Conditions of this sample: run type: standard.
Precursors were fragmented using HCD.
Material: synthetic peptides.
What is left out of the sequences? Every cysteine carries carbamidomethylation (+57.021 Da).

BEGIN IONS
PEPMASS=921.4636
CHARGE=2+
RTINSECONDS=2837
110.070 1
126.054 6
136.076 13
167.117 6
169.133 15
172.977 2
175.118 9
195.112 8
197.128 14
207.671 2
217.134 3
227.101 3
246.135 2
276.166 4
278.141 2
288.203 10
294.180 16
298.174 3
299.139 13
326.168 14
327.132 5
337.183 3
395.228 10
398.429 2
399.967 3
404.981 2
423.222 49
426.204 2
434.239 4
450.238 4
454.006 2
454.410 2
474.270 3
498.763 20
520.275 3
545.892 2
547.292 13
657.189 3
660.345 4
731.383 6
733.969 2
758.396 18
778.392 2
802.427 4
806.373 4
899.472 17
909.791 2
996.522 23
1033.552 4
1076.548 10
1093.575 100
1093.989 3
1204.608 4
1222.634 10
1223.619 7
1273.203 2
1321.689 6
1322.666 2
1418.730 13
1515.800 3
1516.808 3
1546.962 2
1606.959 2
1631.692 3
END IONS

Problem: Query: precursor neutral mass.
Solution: M = (m/z − 1.00728) × 2 = 1840.913 Da.

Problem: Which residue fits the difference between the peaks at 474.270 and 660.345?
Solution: The gap comes to 186.075. The residue that fits is tryptophan (W), residue mass 186.079.

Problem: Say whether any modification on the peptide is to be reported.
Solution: Modifications to report: none.

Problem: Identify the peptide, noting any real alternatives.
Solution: YYPPVEPPPAAWGEIR
P(correct): 99%

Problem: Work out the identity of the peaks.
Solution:
  1093.575 y10
  423.222 internal-PPVE
  996.522 y9
  498.763 y9²⁺
  758.396 y14²⁺
  899.472 y8
  294.180 internal-PPV
  169.133 internal-PV-CO
  197.128 internal-PV
  326.168 internal-PVE
  136.076 imm Y
  547.292 y10²⁺
  1418.730 y13
  299.139 a2
  1076.548 y10-NH3
  1222.634 y11
  288.203 y2
  175.118 y1
  195.112 internal-PP
  1321.689 y12
  167.117 internal-PP-CO
  731.383 y6
  327.132 b2
  660.345 y5
  450.238 y8²⁺
  1204.608 y11-H2O
  802.427 y7
  434.239 internal-PPPAA
  227.101 internal-EP
  520.275 internal-PPVEP
  474.270 y4
  1516.808 y14+i
  1515.800 y14

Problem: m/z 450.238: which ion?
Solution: Ion y8²⁺ is the peak at m/z 450.238: the last 8 residues (PAAWGEIR), charge 2+.

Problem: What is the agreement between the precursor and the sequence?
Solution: With a calculated m/z of 921.4647, the error comes to -1.2 ppm.